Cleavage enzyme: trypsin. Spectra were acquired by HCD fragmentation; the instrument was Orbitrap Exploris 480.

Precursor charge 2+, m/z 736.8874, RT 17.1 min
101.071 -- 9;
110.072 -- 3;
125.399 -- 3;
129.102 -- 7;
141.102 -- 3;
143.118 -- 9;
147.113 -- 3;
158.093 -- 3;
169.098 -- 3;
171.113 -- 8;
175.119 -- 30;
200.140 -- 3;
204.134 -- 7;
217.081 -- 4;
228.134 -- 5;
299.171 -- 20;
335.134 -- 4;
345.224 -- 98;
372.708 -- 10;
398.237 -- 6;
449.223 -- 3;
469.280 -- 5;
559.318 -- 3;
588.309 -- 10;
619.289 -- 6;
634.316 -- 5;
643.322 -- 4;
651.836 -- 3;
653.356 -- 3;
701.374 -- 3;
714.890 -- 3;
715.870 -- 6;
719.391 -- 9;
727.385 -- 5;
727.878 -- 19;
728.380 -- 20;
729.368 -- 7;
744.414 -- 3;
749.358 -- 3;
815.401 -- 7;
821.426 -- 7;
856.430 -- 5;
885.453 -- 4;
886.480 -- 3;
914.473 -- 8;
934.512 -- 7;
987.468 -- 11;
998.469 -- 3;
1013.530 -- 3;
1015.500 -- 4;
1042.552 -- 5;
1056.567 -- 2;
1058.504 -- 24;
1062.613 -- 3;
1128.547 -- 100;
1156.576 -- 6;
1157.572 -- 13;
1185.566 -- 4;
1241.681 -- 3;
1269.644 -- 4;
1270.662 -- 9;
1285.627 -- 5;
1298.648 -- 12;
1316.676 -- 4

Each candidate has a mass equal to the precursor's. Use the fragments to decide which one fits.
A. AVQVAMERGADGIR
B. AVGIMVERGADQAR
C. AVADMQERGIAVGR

It is A, AVQVAMERGADGIR.

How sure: 99%
Marked peaks:
101.071 imm. Q
143.118 a2
158.093 y1-NH3
171.113 b2
175.119 y1
200.140 int(VQ-CO)
228.134 int(VQ)
299.171 b3
345.224 y3
372.708 y7 2+
398.237 b4
469.280 b5
588.309 y6
643.322 y12-NH3 2+
651.836 y12 2+
701.374 y13 2+
727.385 y7-NH3
727.878 precursor-H2O 2+
728.380 precursor-NH3 2+
729.368 b7
744.414 y7
856.430 y8-NH3
885.453 b8
987.468 y9-NH3
1013.530 b10
1058.504 y10-NH3
1128.547 b11
1156.576 y11-H2O
1157.572 y11-NH3
1185.566 b12
1270.662 a13
1285.627 y12-NH3
1298.648 b13